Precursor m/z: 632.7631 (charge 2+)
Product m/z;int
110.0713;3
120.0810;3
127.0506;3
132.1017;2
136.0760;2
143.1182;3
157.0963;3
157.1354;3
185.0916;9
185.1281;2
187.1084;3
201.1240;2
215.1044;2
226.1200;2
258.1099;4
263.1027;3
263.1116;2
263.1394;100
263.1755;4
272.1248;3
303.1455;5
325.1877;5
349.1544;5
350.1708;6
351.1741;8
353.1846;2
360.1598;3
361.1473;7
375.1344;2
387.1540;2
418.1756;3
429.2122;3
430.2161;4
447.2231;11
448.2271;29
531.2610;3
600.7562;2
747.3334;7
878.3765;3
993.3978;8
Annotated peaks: y2 +HF (303.1455), y3 +D (418.1756), y4 +I (531.2610), y6 +SE (747.3334), y7 +M (878.3765), y8 +D (993.3978), b3 +GDV (272.1248), b4 +D (387.1540), imm(H) (110.0713), imm(F) (120.0810)
Putative IDs:
- GDVDMSEIDHF [strong, 90%]
Theoretical neutral mass: 1263.5078 Da | Share of listed intensity explained: 15% | Backbone bonds with an ion: 6 of 10 | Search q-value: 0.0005 | Protein: AP-1 complex subunit mu-2 (ap1m2, F1R3L9) | Location: 23-33 | Species: Danio rerio | Observed mass: 1263.512 Da | Residues the ladder does not order: G1-V3, S6-E7, H10-F11

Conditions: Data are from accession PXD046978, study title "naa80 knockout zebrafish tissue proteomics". Species sampled: Danio rerio. Experimental condition: material: gut; genotype: wild type. Cleaved with trypsin. Fragmentation: HCD; instrument: Orbitrap Exploris 480.